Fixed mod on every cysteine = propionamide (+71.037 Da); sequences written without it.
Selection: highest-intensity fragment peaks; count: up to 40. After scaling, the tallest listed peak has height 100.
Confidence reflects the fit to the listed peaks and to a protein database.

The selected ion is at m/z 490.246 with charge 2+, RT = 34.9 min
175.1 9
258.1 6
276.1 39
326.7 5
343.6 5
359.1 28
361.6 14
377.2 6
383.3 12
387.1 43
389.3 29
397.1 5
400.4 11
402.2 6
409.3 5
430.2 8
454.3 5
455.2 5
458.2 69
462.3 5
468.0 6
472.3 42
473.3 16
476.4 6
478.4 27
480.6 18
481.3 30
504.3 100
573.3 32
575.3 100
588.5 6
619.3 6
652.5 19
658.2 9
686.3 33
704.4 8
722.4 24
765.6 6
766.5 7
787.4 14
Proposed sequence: EGAFADITR [0.99]
Mods: none
Chemical formula: C42H66N12O15
Explained intensity: 68%
Bond coverage: 6 of 8
Order not fixed by the main ion series: E1-A3
What each peak is:
y1 175.1
b3 258.1
y2 276.1
y6^2 361.6
a4 377.2
b4-18 387.1
y3 389.3
b5-18 458.2
precursor-18^2 481.3
y4 504.3
b6-18 573.3
y5 575.3
b7-18 686.3
b7 or y6-18 704.4
y6 722.4
b8-18 787.4

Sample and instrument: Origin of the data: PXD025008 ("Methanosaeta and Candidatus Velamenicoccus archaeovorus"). The protease here was trypsin. The mass spectrometer used was LTQ Orbitrap Velos, with CID as the fragmentation method. Expect fragment mass errors of up to 0.5 m/z.